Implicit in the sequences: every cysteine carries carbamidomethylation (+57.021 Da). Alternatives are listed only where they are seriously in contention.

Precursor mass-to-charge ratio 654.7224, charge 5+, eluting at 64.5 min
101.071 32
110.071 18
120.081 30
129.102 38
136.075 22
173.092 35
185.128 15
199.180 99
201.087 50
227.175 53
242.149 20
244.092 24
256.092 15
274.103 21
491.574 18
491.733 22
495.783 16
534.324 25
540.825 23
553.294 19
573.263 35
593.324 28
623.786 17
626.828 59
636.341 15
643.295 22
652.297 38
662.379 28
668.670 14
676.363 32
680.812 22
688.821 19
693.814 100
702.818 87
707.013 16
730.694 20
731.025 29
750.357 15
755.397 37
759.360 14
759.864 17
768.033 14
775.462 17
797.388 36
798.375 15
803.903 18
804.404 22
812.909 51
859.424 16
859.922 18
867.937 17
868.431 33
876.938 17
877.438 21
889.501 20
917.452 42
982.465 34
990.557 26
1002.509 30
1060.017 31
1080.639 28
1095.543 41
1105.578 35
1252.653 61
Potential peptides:
- KGDVVHCWYTGTLQDGTVFDTNIQTSAKK (very high)
Precursor error: -2.0 ppm | Explained intensity: 63% | Bond coverage: 17 of 28 | Protein's organism: Homo sapiens | Stretches of unproven order: K1-H6, C7-W8, G16-T17, T25-K29
Ion assignments: y5 534.324, y6 662.379, y7 775.462, y8 889.501, y9 990.557, y9++ 495.783, y10 1105.578, y10++ 553.294, y11 1252.653, y11++ 626.828, y12++ 676.363, y14++ 755.397, y15++ 812.909, y16++ 876.938, b6 636.341, b8 982.465, b8++ 491.733, b9++ 573.263, b10++ 623.786, b11++ 652.297, b12++ 702.818, b13++ 759.360, y1-H2O 129.102, y15-H2O++ 803.903, y15-NH3++ 804.404, y16-H2O++ 867.937, y16-NH3++ 868.431, b11-H2O++ 643.295, b12-H2O++ 693.814, b13-H2O++ 750.357, internal-LQ 242.149, internal-QD 244.092, internal-DGT-H2O 256.092, internal-DGT 274.103, Q immonium 101.071, H immonium 110.071, F immonium 120.081, Y immonium 136.075, b13++ iso1 759.864, y16++ iso1 877.438

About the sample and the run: Organism(s): Homo sapiens. Sample details: extract: whole proteome; method: triplex SILAC (light/medium/heavy), basic reversed-phase fractionation, Q Exactive; silac mix: light lenalidomide 1 uM, medium lenalidomide 10 uM, heavy DMSO; fraction: 15. The proteins had been digested by trypsin. Ion dissociation was performed by HCD.